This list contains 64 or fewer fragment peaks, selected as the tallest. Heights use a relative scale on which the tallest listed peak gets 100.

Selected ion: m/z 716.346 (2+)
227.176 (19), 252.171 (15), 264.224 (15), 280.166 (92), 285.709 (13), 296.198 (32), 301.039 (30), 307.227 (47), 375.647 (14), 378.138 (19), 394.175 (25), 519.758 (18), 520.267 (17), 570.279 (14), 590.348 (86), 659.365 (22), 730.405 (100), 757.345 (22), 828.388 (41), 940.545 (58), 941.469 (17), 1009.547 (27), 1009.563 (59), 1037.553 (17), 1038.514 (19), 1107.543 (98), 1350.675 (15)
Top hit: LIS[+79.9663]PLAS[+79.9663]PADGVK[+4.0251], 99%
Modified residues: phosphorylation on S3, phosphorylation on S7 and a SILAC label on K13 | Formula: C57H96[2H]4N14O24P2 | Theoretical neutral mass: 1430.6761 Da | Share of listed intensity explained: 67% | From protein: Protein ELYS (AHCTF1, Q8WYP5) | Location: 2220-2232 | Observed mass: 1430.677 Da | Residues the ladder does not order: P8-D10, G11-K13
Annotation:
  730.405 y8-98
  1107.543 y11-98
  590.348 y6
  940.545 y10-98
  307.227 y3
  828.388 y8
  296.198 b3-98
  394.175 b3
  659.365 y7-98
  757.345 y7
  1038.514 y10
  378.138 int IS[+79.9663]P
  227.176 b2
  519.758 y10^2+
  941.469 y9
  520.267 y10^2+ 13C

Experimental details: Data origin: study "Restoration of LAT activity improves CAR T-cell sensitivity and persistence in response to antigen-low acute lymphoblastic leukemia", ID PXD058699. The sample was prepared from Homo sapiens. Proteolysis was carried out with trypsin. Source instrument: Q Exactive HF-X. These are deconvoluted peaks, so an ion of higher charge, the precursor included, can appear at its 1+ m/z.